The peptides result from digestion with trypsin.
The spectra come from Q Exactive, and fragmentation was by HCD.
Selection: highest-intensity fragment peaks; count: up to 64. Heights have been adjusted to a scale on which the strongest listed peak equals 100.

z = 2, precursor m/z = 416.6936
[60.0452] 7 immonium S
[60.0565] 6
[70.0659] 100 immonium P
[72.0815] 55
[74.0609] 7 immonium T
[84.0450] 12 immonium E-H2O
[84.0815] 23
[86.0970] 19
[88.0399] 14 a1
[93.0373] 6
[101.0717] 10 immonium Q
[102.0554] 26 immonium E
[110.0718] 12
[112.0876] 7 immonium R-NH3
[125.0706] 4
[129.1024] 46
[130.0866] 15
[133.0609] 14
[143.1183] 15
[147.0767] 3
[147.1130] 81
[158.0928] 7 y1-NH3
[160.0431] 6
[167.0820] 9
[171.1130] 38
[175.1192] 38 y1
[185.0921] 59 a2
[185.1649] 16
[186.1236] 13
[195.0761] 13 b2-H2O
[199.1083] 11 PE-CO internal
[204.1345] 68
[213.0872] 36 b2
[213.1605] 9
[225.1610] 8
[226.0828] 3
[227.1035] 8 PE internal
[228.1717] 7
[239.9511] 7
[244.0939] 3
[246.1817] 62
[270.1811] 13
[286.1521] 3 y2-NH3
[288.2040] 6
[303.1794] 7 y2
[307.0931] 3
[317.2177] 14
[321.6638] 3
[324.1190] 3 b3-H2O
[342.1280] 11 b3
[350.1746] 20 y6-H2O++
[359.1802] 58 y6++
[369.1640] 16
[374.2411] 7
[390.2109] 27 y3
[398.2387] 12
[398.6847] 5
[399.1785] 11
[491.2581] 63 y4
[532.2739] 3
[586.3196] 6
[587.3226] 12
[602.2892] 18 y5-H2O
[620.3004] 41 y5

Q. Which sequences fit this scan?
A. DPETSQR
Conf.: firm, 99%

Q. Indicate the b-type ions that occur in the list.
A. b2 and b3.

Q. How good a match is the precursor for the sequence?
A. The calculated m/z equals 416.6934; accordingly, the error equals +0.5 ppm.

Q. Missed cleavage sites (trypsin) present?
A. No.